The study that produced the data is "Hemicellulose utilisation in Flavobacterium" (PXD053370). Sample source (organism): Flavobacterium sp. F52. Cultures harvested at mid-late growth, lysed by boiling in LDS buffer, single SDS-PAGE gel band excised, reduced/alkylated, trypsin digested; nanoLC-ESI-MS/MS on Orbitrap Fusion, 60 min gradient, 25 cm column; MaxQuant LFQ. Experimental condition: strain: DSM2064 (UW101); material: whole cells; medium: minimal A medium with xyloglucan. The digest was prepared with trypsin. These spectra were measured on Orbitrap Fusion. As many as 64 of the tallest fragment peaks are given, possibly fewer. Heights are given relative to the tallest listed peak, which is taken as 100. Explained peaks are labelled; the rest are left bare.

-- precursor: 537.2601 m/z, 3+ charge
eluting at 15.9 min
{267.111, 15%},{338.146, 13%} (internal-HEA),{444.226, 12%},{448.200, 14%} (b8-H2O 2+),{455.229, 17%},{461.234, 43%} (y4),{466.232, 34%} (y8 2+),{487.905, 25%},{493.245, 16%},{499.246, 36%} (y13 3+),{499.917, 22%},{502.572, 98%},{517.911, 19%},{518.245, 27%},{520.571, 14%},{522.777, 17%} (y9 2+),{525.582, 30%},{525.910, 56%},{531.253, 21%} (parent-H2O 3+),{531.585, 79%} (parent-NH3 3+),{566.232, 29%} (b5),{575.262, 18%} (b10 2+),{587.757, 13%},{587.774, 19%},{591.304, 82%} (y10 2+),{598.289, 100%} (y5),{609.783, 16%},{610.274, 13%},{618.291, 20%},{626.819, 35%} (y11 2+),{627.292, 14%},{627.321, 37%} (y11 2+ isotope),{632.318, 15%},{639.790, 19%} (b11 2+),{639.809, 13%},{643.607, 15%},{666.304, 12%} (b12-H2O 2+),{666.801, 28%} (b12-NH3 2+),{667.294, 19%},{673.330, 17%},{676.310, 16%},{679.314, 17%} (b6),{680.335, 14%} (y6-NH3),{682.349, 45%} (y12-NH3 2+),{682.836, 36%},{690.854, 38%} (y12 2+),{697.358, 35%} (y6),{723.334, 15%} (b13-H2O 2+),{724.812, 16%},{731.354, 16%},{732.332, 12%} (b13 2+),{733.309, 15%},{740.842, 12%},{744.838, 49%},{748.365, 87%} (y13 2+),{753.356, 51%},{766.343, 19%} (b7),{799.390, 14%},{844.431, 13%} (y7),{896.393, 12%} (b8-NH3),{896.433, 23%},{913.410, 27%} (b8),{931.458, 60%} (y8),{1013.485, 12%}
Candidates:
1. NDQAHISFVHEANK | 99%
PTMs: none | Elemental formula: C69H104N22O23 | Calculated mass: 1608.7645 Da | Error: -3.7 ppm | Matched intensity: 56% | Backbone bonds with an ion: 12 of 13 | Observed mass: 1608.758 Da | Order not shown by the fragments: A12-N13